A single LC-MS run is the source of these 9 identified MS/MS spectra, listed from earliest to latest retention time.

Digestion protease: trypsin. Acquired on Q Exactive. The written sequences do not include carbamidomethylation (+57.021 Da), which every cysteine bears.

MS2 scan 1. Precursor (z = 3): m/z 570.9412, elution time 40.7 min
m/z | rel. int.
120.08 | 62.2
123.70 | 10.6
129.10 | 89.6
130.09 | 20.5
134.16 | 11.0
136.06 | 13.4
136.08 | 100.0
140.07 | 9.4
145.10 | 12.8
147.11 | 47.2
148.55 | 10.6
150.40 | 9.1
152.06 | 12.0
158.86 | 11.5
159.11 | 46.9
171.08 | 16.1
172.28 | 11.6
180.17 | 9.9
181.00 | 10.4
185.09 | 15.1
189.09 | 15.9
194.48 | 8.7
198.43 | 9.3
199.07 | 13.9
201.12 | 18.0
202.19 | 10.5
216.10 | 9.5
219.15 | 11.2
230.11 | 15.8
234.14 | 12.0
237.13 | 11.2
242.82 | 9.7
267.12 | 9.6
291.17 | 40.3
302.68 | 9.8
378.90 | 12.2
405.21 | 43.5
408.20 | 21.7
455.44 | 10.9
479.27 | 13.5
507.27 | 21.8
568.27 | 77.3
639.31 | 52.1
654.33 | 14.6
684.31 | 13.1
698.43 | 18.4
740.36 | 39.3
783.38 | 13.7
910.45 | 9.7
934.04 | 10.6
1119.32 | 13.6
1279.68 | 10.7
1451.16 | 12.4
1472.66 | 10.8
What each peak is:
* 147.11 = y_1+
* 234.14 = y_2+
* 291.17 = y_3+
* 405.21 = y_4+
* 568.27 = y_5+
* 639.31 = y_6+
* 740.36 = y_7+
* 408.20 = b_4+
* 507.27 = b_5+
* 654.33 = b_6+
* 783.38 = b_7+
* 130.09 = y_1-NH3+
* 129.10 = a_2+
* 479.27 = a_5+
* 171.08 = int ST-H2O
* 189.09 = int ST
* 237.13 = int HV
* 120.08 = F immonium
* 136.08 = Y immonium
Match: VGNHVFESTTAYNGSK
Probability correct: 0.99
Competing matches: none in contention

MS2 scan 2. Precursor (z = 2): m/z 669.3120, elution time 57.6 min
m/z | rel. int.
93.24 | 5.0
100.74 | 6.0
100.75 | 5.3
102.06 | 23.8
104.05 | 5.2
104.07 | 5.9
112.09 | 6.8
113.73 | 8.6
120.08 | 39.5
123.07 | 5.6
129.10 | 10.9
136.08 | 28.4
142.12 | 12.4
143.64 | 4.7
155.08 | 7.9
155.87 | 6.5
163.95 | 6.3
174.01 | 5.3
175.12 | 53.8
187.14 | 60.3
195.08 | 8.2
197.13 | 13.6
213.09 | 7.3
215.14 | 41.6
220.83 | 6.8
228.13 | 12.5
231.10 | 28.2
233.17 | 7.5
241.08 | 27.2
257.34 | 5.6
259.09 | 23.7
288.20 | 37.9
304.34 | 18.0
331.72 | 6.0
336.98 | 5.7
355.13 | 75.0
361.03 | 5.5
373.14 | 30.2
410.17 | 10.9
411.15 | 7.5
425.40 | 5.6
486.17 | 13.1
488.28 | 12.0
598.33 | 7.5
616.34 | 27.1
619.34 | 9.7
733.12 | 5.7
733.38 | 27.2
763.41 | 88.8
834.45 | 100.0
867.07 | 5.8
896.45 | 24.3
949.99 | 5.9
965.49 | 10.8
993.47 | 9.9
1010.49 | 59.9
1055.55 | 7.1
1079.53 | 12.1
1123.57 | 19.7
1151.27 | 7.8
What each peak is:
* 175.12 = y_1+
* 288.20 = y_2+
* 488.28 = y_4+
* 616.34 = y_5+
* 763.41 = y_6+
* 834.45 = y_7+
* 965.49 = y_8+
* 1079.53 = y_9+
* 259.09 = b_2+
* 373.14 = b_3+
* 598.33 = y_5-H2O+
* 241.08 = b_2-H2O+
* 355.13 = b_3-H2O+
* 486.17 = b_4-H2O+
* 102.06 = a_1+
* 231.10 = a_2+
* 104.05 = M immonium
* 112.09 = R-NH3 immonium
* 120.08 = F immonium
Match: EENMAFQAEIR
Probability correct: 0.99
Competing matches: none in contention
Another precursor seems to contribute: LTINYNTETIR, 2+, precursor 669.36. Ions: b_2+ 215.14, y_5+ 619.34, y_6+ 733.38, y_7+ 896.45, y_8+ 1010.49, y_9+ 1123.57

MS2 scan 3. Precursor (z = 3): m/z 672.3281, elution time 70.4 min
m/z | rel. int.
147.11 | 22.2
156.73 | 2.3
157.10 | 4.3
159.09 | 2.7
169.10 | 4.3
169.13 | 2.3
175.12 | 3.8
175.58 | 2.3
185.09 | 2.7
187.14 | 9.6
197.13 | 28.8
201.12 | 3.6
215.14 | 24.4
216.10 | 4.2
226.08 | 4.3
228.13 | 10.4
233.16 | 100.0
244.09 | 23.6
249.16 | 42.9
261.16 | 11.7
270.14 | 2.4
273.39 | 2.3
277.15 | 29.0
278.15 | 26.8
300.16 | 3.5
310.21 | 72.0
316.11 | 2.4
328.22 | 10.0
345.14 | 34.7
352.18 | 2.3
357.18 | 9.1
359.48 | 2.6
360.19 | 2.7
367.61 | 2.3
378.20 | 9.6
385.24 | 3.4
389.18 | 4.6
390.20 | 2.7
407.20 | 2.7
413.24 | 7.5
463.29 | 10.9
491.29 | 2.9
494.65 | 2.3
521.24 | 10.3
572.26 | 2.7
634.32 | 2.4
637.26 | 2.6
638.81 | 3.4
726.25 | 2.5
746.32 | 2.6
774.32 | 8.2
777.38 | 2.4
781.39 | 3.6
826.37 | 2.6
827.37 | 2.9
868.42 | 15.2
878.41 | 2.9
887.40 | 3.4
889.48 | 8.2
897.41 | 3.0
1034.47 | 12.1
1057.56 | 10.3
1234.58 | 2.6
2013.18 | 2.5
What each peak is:
* 147.11 = y_1+
* 278.15 = y_2+
* 407.20 = y_3+
* 521.24 = y_4+
* 634.32 = y_5+
* 781.39 = y_6+
* 868.42 = y_7+
* 261.16 = b_2+
* 897.41 = b_7+
* 1034.47 = b_8+
* 1234.58 = b_10+
* 389.18 = y_3-H2O+
* 233.16 = a_2+
* 357.18 = int INE
* 572.26 = int YRDH
Match: FISDYRDHISFINEMK
Probability correct: 0.99
Competing matches: none in contention

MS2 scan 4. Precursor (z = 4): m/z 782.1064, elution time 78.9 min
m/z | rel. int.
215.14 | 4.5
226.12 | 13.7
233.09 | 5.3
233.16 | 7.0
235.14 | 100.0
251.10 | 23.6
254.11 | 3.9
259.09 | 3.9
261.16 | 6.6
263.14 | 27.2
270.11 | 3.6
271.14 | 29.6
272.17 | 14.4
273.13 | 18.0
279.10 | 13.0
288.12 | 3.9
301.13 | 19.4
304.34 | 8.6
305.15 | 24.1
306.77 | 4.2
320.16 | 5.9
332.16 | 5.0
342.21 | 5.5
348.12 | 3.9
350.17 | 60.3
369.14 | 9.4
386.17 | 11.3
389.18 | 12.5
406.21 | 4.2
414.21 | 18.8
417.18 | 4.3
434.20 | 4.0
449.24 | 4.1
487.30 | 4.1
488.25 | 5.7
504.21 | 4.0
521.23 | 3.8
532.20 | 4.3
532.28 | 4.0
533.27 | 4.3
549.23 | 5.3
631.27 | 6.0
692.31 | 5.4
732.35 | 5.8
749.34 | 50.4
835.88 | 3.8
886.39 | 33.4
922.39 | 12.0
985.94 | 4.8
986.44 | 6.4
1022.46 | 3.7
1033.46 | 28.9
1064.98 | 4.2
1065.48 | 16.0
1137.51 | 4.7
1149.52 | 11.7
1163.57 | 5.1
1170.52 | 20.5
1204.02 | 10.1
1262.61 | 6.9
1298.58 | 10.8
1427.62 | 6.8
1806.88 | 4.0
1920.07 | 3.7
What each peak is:
* 532.28 = y_5+
* 692.31 = y_6+
* 749.34 = y_7+
* 886.39 = y_8+
* 1033.46 = y_9+
* 1170.52 = y_10+
* 1298.58 = y_11+
* 1427.62 = y_12+
* 985.94 = y_17++
* 1064.98 = y_19++
* 1204.02 = y_21++
* 350.17 = b_3+
* 449.24 = b_4+
* 332.16 = b_3-H2O+
* 488.25 = b_5-H2O+
* 271.14 = int VGN
* 320.16 = int YVG
* 386.17 = int GNVD
* 434.20 = int YVGN
* 986.44 = y_17++ isotope
Match: SVYVGNVDYSATAEELEQHFHGCGSVNR
Probability correct: 0.90
Competing matches: none in contention

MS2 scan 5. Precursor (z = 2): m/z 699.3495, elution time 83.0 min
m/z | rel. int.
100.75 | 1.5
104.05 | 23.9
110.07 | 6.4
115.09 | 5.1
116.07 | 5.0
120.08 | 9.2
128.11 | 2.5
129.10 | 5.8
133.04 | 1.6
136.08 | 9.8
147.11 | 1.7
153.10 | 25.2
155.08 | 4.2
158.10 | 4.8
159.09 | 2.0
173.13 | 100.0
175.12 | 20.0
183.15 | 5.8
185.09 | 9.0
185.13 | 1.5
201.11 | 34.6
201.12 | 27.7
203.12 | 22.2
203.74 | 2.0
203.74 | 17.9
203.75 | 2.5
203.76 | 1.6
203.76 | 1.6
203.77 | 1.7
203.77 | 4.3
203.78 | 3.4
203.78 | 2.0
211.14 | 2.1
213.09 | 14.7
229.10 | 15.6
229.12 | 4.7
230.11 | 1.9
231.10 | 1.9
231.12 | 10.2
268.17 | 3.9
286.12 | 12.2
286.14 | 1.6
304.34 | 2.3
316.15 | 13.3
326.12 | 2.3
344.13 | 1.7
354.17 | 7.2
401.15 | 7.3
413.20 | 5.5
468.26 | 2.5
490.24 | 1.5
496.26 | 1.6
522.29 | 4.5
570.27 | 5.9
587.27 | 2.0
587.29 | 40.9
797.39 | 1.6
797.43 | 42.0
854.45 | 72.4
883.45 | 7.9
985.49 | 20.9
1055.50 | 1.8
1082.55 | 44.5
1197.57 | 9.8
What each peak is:
* 175.12 = y_1+
* 490.24 = y_3+
* 587.29 = y_4+
* 797.43 = y_6+
* 854.45 = y_7+
* 985.49 = y_8+
* 1082.55 = y_9+
* 1197.57 = y_10+
* 201.12 = b_2+
* 316.15 = b_3+
* 413.20 = b_4+
* 570.27 = y_4-NH3+
* 173.13 = a_2+
* 155.08 = int GP
* 183.15 = int PL-CO
* 185.09 = int DP-CO
* 201.11 = int PM-CO
* 211.14 = int PL
* 213.09 = int DP
* 229.10 = int PM
* 229.12 = int ID
* 268.17 = int GPL
* 286.12 = int PMG
* 344.13 = int DPM
* 401.15 = int DPMG
* 496.26 = int PMGPL
* 104.05 = M immonium
* 159.09 = W immonium
Match: SIDPMGPLPWER
Probability correct: 0.99
Competing matches: none in contention

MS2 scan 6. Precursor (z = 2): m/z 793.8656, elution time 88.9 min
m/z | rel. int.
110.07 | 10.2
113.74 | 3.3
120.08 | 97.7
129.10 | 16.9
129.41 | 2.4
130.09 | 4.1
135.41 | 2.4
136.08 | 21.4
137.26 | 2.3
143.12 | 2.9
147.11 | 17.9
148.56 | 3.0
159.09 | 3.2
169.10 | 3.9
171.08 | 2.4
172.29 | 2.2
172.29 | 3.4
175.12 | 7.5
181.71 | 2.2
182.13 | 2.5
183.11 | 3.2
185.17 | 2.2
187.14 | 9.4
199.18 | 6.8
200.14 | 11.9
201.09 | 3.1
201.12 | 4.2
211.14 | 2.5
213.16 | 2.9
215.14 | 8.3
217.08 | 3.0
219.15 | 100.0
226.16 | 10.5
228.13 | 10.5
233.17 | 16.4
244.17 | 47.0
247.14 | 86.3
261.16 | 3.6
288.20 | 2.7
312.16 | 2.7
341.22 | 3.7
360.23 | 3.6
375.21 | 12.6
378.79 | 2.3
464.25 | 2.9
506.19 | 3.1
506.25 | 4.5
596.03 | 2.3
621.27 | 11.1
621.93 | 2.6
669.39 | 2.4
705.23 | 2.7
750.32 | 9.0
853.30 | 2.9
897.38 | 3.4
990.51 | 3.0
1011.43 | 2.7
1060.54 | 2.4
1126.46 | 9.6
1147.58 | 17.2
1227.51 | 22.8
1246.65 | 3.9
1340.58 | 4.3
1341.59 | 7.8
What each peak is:
* 147.11 = y_1+
* 244.17 = y_2+
* 375.21 = y_3+
* 506.25 = y_4+
* 621.27 = y_5+
* 750.32 = y_6+
* 897.38 = y_7+
* 1011.43 = y_8+
* 1126.46 = y_9+
* 1227.51 = y_10+
* 1340.58 = y_11+
* 247.14 = b_2+
* 360.23 = b_3+
* 129.10 = y_1-H2O+
* 130.09 = y_1-NH3+
* 226.16 = y_2-H2O+
* 219.15 = a_2+
* 187.14 = int IT-CO
* 215.14 = int IT
* 217.08 = int TD
* 233.17 = int FI-CO
* 261.16 = int FI
* 506.19 = int DNFE
* 120.08 = F immonium
Match: VFITDNFEDMMPK
Probability correct: 0.99
Competing matches: none in contention

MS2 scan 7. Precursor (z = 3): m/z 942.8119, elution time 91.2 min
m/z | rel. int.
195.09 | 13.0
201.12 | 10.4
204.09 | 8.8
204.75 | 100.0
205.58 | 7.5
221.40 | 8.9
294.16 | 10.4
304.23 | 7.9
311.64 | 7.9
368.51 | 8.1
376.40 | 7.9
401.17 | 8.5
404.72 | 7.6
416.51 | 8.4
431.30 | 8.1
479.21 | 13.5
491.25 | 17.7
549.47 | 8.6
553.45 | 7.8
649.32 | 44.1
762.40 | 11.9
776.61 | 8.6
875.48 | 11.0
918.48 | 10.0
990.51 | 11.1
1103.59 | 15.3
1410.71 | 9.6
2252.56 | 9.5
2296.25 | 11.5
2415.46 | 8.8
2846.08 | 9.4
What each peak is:
* 491.25 = y_4+
* 649.32 = y_6+
* 762.40 = y_7+
* 875.48 = y_8+
* 990.51 = y_9+
* 1103.59 = y_10+
* 195.09 = b_2+
* 294.16 = b_3+
* 918.48 = b_9+
* 401.17 = int PTSD
Match: GHVPQAQLSPTSDEYILDLLGTSEQK
Probability correct: 0.90
Competing matches: none in contention

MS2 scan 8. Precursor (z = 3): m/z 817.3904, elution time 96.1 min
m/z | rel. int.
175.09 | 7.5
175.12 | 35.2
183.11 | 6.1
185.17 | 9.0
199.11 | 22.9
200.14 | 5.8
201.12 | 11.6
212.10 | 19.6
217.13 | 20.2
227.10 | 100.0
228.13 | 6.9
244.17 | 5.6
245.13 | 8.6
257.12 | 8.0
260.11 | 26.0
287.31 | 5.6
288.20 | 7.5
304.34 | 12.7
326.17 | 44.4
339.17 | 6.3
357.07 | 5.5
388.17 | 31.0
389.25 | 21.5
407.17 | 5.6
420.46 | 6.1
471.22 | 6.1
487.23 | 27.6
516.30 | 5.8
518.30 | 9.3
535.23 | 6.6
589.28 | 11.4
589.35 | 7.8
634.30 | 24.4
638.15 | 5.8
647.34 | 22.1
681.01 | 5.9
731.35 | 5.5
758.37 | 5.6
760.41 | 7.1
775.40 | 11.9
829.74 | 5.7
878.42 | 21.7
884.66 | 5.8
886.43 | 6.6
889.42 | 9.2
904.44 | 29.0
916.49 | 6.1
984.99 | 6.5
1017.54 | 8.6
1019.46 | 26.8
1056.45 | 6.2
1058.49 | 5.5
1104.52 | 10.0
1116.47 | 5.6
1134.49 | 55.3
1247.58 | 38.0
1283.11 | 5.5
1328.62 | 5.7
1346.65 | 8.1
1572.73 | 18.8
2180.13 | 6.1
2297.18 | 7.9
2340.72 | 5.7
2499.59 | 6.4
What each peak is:
* 175.12 = y_1+
* 288.20 = y_2+
* 389.25 = y_3+
* 518.30 = y_4+
* 647.34 = y_5+
* 775.40 = y_6+
* 904.44 = y_7+
* 1019.46 = y_8+
* 1134.49 = y_9+
* 1247.58 = y_10+
* 1346.65 = y_11+
* 1572.73 = y_13+
* 260.11 = b_2+
* 388.17 = b_3+
* 487.23 = b_4+
* 634.30 = b_5+
* 731.35 = b_6+
* 878.42 = b_7+
* 1104.52 = b_9+
* 758.37 = y_6-NH3+
* 886.43 = y_7-H2O+
* 1116.47 = y_9-H2O+
* 1328.62 = y_11-H2O+
* 199.11 = int PE-CO
* 200.14 = int QV-CO
* 217.13 = int FP-CO
* 227.10 = int PE
* 228.13 = int QV
* 245.13 = int FP
* 257.12 = int QQ
* 326.17 = int PEV
* 471.22 = int PFPE
Match: MQQVFPFPEVLDDEQEETLR
Probability correct: 0.99
Competing matches: none in contention

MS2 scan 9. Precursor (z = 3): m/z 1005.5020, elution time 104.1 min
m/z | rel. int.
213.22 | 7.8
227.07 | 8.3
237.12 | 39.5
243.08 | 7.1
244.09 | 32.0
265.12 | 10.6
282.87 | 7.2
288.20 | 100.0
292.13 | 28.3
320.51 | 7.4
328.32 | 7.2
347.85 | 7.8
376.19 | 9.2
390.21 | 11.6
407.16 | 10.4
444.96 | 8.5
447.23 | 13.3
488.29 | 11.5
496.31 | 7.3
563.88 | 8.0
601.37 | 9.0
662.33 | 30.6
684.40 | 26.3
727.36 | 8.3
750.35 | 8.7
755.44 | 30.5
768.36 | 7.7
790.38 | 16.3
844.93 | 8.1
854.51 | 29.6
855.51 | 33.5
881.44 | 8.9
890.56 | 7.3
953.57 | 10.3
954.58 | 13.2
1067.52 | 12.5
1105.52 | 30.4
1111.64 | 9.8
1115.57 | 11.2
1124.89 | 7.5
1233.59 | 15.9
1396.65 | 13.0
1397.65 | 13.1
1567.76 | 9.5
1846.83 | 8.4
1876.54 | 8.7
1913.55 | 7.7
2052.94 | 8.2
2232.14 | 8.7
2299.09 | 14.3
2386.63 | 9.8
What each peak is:
* 390.21 = y_3+
* 447.23 = y_4+
* 662.33 = y_6+
* 790.38 = y_7+
* 1105.52 = y_10+
* 1233.59 = y_11+
* 1396.65 = y_12+
* 2299.09 = y_21+
* 488.29 = b_5+
* 601.37 = b_6+
* 1115.57 = b_11+
* 292.13 = int AYG
* 407.16 = int YQD
* 1397.65 = y_12+ isotope
Match: IAFGVLDVDQGVAYGIYQDSIQTNGWGK
Probability correct: 0.90
Competing matches: none in contention